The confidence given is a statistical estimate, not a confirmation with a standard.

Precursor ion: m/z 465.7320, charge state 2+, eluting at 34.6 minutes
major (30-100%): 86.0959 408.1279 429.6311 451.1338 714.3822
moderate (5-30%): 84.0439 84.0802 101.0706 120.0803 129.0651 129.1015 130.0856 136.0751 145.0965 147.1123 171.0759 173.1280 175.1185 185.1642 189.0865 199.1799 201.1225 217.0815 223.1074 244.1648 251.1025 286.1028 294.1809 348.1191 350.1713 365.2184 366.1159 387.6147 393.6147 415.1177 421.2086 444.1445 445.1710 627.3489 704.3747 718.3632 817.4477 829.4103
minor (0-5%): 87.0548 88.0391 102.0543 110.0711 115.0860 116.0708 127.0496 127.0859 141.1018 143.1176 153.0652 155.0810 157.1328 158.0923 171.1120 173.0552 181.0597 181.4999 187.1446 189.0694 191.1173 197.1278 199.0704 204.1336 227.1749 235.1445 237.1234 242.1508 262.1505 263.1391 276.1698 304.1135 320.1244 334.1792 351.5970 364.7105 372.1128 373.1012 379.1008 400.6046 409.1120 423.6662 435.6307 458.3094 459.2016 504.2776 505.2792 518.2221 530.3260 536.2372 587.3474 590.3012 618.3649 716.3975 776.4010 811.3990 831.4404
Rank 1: TDSYVAFK
Est. probability: 99%
Other possibilities: nothing close
Mods: none
Chemical formula: C43H63N9O14
Theoretical neutral mass: 929.4494 Da
Explained intensity: 34%
Bond coverage: 6 of 7
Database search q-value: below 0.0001
Precursor neutral mass: 929.449 Da
Residues whose order the peaks leave open: Y4-V5
Fragment matches: 147.1123 y1, 294.1809 y2, 365.2184 y3, 627.3489 y5, 714.3822 y6, 829.4103 y7, 217.0815 b2, 304.1135 b3, 129.1015 y1-H2O, 130.0856 y1-NH3, 276.1698 y2-H2O, 811.3990 y7-H2O, 199.0704 b2-H2O, 286.1028 b3-H2O, 189.0865 a2, 350.1713 int. SYV, 421.2086 int. SYVA, 84.0802 Imm-K-NH3, 88.0391 Imm-D, 120.0803 Imm-F, 136.0751 Imm-Y

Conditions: Sample: Lathyrus oleraceus. Conditions of this sample: material: chloroplast membrane fraction; extract: sucrose gradient membrane fraction, in-gel tryptic digest. The proteins underwent trypsin digestion. The spectra were recorded on Orbitrap Eclipse.